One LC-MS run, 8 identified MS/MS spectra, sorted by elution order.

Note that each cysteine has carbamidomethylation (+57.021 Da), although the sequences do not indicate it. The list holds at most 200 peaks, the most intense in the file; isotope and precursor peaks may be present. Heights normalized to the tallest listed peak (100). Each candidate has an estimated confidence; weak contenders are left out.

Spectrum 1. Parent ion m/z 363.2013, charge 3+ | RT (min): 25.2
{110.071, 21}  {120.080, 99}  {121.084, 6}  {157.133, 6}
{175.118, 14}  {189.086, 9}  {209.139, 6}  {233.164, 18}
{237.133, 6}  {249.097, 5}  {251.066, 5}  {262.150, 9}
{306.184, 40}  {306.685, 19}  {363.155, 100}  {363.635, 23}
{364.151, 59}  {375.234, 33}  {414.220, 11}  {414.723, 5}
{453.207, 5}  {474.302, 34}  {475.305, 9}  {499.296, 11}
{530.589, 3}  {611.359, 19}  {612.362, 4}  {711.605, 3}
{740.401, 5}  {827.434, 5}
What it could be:
#1 FLSEHVLSR [0.99]
Formula: C49H78N14O14
Calculated monoisotopic mass: 1086.5822 Da
Explained intensity: 62%
Measured neutral mass: 1086.582 Da
Fragment ions: 110.07: H immonium; 120.08: F immonium; 121.08: F immonium 13C; 175.12: y1; 209.14: int HV-CO; 233.16: a2; 237.13: int HV; 262.15: y2; 306.18: y5++; 306.69: y5++ 13C; 375.23: y3; 414.22: y7++; 414.72: y7++ 13C; 453.21: int SEHV; 474.30: y4; 475.31: y4 13C; 611.36: y5; 612.36: y5 13C; 740.40: y6; 827.43: y7

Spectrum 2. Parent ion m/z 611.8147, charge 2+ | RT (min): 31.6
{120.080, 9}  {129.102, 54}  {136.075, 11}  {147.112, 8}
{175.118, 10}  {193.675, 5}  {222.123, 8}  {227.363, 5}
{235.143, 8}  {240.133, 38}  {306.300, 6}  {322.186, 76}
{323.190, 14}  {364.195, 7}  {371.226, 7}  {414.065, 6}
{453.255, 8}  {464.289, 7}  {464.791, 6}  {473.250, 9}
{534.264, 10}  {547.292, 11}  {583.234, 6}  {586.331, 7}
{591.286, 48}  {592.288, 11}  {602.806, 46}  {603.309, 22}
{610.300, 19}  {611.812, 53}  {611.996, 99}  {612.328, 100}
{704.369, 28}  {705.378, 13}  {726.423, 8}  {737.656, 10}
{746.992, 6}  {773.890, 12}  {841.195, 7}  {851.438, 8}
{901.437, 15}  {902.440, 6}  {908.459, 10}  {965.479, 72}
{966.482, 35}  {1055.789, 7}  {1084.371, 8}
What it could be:
#1 EKGGFLGPDFR [0.99]
Formula: C56H83N15O16
Calculated monoisotopic mass: 1221.6142 Da
Explained intensity: 55%
Measured neutral mass: 1221.615 Da
Fragment ions: 120.08: F immonium; 175.12: y1; 240.13: b2-H2O; 322.19: y2; 323.19: y2 13C; 534.26: y4; 547.29: y10++; 591.29: y5; 592.29: y5 13C; 602.81: p-H2O++; 603.31: p-H2O++ 13C; 611.81: p++; 704.37: y6; 705.38: y6 13C; 851.44: y7; 901.44: b9; 902.44: b9 13C; 908.46: y8; 965.48: y9; 966.48: y9 13C

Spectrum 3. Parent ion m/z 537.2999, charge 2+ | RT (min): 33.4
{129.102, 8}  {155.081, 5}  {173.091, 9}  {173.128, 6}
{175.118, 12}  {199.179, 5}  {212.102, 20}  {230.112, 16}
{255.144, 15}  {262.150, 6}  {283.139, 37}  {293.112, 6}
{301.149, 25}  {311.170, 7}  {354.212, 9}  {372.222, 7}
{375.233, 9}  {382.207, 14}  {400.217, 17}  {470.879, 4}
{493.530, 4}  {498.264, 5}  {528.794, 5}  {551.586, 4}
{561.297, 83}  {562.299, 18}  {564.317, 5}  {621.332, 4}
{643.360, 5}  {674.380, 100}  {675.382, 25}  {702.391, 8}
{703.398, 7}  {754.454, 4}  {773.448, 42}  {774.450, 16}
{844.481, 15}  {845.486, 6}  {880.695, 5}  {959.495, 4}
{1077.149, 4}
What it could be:
#1 GATAVIGELSR [0.99]
Formula: C45H80N14O16
Calculated monoisotopic mass: 1072.5877 Da
Explained intensity: 80%
Measured neutral mass: 1072.585 Da
Fragment ions: 155.08: int AT-H2O; 173.09: int AT; 175.12: y1; 212.10: b3-H2O; 230.11: b3; 262.15: y2; 283.14: b4-H2O; 301.15: b4; 372.22: a5; 375.23: y3; 382.21: b5-H2O; 400.22: b5; 561.30: y5; 562.30: y5 13C; 674.38: y6; 675.38: y6 13C; 773.45: y7; 774.45: y7 13C; 844.48: y8; 845.49: y8 13C

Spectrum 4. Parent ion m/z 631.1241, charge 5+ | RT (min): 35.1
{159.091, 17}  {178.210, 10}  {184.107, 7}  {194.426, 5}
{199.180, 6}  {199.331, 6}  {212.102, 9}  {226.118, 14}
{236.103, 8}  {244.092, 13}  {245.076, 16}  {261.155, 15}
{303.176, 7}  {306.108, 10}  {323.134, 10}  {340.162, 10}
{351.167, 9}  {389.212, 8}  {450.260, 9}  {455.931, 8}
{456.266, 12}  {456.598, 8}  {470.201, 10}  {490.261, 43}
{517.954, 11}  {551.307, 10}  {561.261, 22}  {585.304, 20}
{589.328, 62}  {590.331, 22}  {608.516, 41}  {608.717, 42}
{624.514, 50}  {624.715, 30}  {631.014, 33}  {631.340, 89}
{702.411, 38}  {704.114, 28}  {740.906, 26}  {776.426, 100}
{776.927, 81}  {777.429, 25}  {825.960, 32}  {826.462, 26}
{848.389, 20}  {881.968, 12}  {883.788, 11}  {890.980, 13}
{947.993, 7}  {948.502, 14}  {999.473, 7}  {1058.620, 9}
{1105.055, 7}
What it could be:
#1 NPQFQTVKDAGADEVADAHVDKIIVTQNK [0.99]
Formula: C136H219N39O47
Calculated monoisotopic mass: 3150.5946 Da
Explained intensity: 56%
Measured neutral mass: 3150.584 Da
Fragment ions: 184.11: a2; 212.10: b2; 226.12: int PQ; 244.09: int DAG; 245.08: int DE; 261.16: y2; 323.13: b3-NH3; 340.16: b3; 389.21: y3; 455.93: y12+++; 456.27: y12+++ 13C; 456.60: y12+++ 13C2; 470.20: b4-NH3; 490.26: y4; 517.95: y14+++; 589.33: y5; 590.33: y5 13C; 702.41: y6; 740.91: y13++; 776.43: y14++; 776.93: y14++ 13C; 777.43: y14++ 13C2; 825.96: y15++; 826.46: y15++ 13C; 881.97: y16-NH3++; 947.99: y17++; 948.50: y17++ 13C; 1058.62: y9; 1105.06: y21++

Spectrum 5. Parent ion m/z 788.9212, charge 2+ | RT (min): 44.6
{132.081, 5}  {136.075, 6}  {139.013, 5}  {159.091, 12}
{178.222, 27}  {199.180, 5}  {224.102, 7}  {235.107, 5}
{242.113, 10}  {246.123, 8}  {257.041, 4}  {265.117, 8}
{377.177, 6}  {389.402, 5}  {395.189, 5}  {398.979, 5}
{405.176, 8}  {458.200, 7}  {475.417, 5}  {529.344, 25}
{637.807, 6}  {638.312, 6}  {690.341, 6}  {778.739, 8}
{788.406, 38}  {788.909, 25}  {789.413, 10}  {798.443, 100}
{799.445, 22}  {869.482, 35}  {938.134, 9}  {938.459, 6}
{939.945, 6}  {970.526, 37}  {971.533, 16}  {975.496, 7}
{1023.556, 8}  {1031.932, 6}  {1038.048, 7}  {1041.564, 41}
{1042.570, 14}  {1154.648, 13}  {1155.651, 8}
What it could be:
#1 GTTYLATAPGDLGLAR [0.90]
Formula: C69H113N19O23
Calculated monoisotopic mass: 1575.8257 Da
Explained intensity: 60%
Measured neutral mass: 1575.828 Da
Fragment ions: 136.08: Y immonium; 242.11: b3-H2O; 265.12: int TY; 405.18: b4-H2O; 529.34: y5; 690.34: b7-H2O; 798.44: y8; 799.45: y8 13C; 869.48: y9; 970.53: y10; 971.53: y10 13C; 1023.56: y11-H2O; 1041.56: y11; 1042.57: y11 13C; 1154.65: y12; 1155.65: y12 13C

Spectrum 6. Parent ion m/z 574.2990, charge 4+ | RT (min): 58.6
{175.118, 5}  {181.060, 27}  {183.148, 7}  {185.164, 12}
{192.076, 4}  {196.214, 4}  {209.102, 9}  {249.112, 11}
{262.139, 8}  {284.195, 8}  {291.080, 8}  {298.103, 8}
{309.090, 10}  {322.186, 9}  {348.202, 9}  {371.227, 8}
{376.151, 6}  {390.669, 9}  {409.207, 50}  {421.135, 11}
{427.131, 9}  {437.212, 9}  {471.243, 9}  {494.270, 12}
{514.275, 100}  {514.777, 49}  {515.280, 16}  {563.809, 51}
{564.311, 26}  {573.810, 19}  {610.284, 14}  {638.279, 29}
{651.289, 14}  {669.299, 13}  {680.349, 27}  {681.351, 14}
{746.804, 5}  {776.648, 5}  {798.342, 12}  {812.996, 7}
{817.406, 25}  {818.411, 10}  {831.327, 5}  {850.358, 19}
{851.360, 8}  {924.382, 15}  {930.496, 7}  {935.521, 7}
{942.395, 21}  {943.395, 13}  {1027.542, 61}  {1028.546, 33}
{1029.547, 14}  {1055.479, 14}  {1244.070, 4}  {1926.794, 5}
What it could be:
#1 AHLDMTESGLLVPIHWATFR [0.99]
Formula: C105H160N28O28S
Calculated monoisotopic mass: 2293.1678 Da
Explained intensity: 72%
Measured neutral mass: 2293.167 Da
Fragment ions: 175.12: y1; 209.10: b2; 284.20: int GLL; 322.19: b3; 348.20: int PIH; 371.23: int SGLL; 390.67: b7-H2O++; 409.21: y6++; 437.21: b4; 494.27: y4; 514.28: y8++; 514.78: y8++ 13C; 515.28: y8++ 13C2; 563.81: y9++; 564.31: y9++ 13C; 651.29: b6-H2O; 669.30: b6; 680.35: y5; 681.35: y5 13C; 798.34: b7; 817.41: y6; 818.41: y6 13C; 924.38: b9-H2O; 930.50: y7; 942.40: b9; 943.40: b9 13C; 1027.54: y8; 1028.55: y8 13C; 1029.55: y8 13C2; 1055.48: b10

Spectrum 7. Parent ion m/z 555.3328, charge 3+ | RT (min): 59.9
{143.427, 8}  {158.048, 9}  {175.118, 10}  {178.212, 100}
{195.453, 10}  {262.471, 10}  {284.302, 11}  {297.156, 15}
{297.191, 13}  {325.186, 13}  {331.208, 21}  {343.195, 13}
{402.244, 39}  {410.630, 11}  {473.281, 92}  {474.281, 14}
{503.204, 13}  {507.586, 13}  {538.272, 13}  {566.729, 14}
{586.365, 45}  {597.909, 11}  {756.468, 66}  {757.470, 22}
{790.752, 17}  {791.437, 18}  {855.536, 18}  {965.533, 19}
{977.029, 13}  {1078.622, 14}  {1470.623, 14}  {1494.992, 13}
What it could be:
#1 AGTIIGPAQVGLLAAVGR [0.99]
Formula: C74H130N22O21
Calculated monoisotopic mass: 1662.9781 Da
Explained intensity: 59%
Measured neutral mass: 1662.977 Da
Fragment ions: 175.12: y1; 297.16: int PAQ; 325.19: b4-H2O; 331.21: y3; 343.20: b4; 402.24: y4; 473.28: y5; 474.28: y5 13C; 586.37: y6; 756.47: y8; 757.47: y8 13C; 791.44: b9-H2O; 855.54: y9; 965.53: b11; 1078.62: b12

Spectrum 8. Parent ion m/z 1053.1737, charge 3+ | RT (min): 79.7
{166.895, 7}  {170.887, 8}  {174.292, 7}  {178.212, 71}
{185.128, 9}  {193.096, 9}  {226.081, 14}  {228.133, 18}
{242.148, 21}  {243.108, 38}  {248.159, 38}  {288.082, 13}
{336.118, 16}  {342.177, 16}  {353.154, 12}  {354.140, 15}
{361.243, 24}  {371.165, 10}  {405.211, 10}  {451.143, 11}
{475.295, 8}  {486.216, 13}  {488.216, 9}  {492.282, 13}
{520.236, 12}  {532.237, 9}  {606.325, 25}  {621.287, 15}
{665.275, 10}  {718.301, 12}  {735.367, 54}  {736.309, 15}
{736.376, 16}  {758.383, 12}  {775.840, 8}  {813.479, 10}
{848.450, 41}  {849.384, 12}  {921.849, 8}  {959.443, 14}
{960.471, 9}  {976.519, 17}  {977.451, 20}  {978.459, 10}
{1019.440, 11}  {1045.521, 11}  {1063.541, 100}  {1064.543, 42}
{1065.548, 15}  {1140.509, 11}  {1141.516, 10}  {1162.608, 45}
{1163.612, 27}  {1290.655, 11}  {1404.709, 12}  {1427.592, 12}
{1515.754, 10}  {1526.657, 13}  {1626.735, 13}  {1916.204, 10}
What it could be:
#1 ALGYDTDLQYGDDVVQNQVSQIENMITK [0.99]
Formula: C135H213N35O50S
Calculated monoisotopic mass: 3156.4921 Da
Explained intensity: 72%
Measured neutral mass: 3156.499 Da
Fragment ions: 185.13: b2; 228.13: int VQ; 242.15: b3; 243.11: int QN; 248.16: y2; 288.08: int GDD; 336.12: int GYD; 342.18: int VQN; 361.24: y3; 371.17: int QNQ; 405.21: b4; 451.14: int YGDD; 488.22: int IENM; 492.28: y4; 520.24: b5; 606.33: y5; 621.29: b6; 718.30: b7-H2O; 735.37: y6; 736.31: b7; 736.38: y6 13C; 848.45: y7; 959.44: b9-H2O; 977.45: b9; 978.46: b9 13C; 1045.52: y9-H2O; 1063.54: y9; 1064.54: y9 13C; 1065.55: y9 13C2; 1140.51: b10; 1141.52: b10 13C; 1162.61: y10; 1163.61: y10 13C; 1290.66: y11; 1404.71: y12; 1427.59: b13; 1526.66: b14

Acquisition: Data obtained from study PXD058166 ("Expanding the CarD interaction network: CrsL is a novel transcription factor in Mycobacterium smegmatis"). The biological source of the sample is Mycolicibacterium smegmatis. Sample conditions: material: cells; genotype: ApeB-FLAG; treatment: anhydrotetracycline induction; dose: 10 ng/mL anhydrotetracycline; time: stationary phase (24 h); medium: Middlebrook 7H9 with 0.2% glycerol and 0.05% Tween 80; extract: anti-FLAG immunoprecipitation eluate. Peptides were generated by digestion with trypsin. The spectra come from Orbitrap Fusion Lumos, and fragmentation was by HCD.